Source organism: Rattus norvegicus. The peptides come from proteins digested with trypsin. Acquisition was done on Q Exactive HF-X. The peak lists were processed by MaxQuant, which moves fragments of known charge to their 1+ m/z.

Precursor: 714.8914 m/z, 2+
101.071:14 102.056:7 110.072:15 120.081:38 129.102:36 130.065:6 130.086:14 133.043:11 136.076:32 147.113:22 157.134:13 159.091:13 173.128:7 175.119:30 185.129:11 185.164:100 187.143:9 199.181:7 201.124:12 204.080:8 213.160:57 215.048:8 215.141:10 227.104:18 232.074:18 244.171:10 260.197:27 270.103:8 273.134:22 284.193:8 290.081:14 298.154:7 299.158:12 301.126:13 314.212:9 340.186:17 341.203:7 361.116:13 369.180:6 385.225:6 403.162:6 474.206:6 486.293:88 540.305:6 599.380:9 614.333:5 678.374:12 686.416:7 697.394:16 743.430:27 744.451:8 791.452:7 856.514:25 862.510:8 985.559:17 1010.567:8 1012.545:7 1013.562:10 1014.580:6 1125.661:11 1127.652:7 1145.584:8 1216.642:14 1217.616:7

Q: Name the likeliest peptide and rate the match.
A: VIAC[Carbamidomethyl]ELGSLPELK
ID confidence: 0.99

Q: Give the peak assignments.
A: 102.06 imm. E | 129.10 y1-H2O | 130.09 y1-NH3 | 133.04 imm. C(cam) | 147.11 y1 | 157.13 internal-IA-CO | 173.13 internal-SL-CO | 185.13 internal-IA | 185.16 a2 | 201.12 internal-SL | 204.08 internal-AC[Carbamidomethyl]-CO | 213.16 b2 | 227.10 internal-PE | 232.07 internal-AC[Carbamidomethyl] | 260.20 y2 | 284.19 b3 | 290.08 internal-C[Carbamidomethyl]E | 340.19 internal-LPE | 361.12 internal-AC[Carbamidomethyl]E | 403.16 internal-C[Carbamidomethyl]EL | 486.29 y4 | 599.38 y5 | 686.42 y6 | 743.43 y7 | 856.51 y8 | 985.56 y9 | 1145.58 y10

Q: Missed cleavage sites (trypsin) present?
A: Count: 0.

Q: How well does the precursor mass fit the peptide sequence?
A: Against the calculated m/z of 714.8920, the error is -0.8 ppm.

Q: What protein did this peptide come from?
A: Leucine--tRNA ligase, cytoplasmic (Lars1, Q5PPJ6), residues 973 to 985.

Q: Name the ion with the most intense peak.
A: m/z 185.164 is assigned as a2, that is, the first 2 residues (VI), charge 1+, minus CO.